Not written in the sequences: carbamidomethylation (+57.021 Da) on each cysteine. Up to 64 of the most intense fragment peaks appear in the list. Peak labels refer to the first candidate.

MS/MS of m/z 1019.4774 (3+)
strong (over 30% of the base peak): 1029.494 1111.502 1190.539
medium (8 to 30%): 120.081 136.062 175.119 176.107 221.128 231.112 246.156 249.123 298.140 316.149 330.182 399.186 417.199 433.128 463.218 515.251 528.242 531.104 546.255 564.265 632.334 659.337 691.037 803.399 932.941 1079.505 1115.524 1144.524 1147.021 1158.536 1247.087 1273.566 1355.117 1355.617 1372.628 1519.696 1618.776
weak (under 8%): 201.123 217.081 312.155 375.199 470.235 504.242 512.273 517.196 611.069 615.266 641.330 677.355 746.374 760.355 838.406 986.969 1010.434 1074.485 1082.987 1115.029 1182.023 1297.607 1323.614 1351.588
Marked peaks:
- immonium F, 120.08
- y1, 175.12
- internal TV, 201.12
- internal DT, 217.08
- a2, 221.13
- b2-H2O, 231.11
- y2, 246.16
- b2, 249.12
- internal TVD-H2O, 298.14
- internal TVD, 316.15
- b3-H2O, 330.18
- y3, 375.20
- internal TVDT, 417.20
- b4, 463.22
- y4, 504.24
- y9^2, 515.25
- b5-H2O, 546.26
- b5, 564.27
- y5, 632.33
- b6-H2O, 659.34
- b6, 677.36
- y6, 746.37
- y13^2, 760.36
- y7, 803.40
- y16^2, 932.94
- y9, 1029.49
- y19-NH3^2, 1074.49
- y20-CH4SO^2, 1079.51
- y19^2, 1082.99
- y20^2, 1111.50
- y21-CH4SO^2, 1115.03
- y21-CH4SO^2 13C, 1115.52
- y10, 1144.52
- y21^2, 1147.02
- y22-CH4SO^2, 1158.54
- y22-NH3^2, 1182.02
- y22^2, 1190.54
- y23^2, 1247.09
- y11, 1273.57
- y24^2, 1297.61
- y25^2, 1355.12
- y12-NH3, 1355.62
- y12, 1372.63
- y13, 1519.70
- y14, 1618.78
Candidates, best first:
1. FTVDTISAGQGDVM[Oxidation]VFVEDPEGNKEEAR 99%
Calculated monoisotopic mass: 3055.4081 Da; Cleavages seen: 22 of 27; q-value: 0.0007; Residues the ladder does not order: F1-T2, Q10-D12, V13-M14, P20-E21

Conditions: The proteins had been digested by trypsin. Tandem mass spectra were obtained on Q Exactive.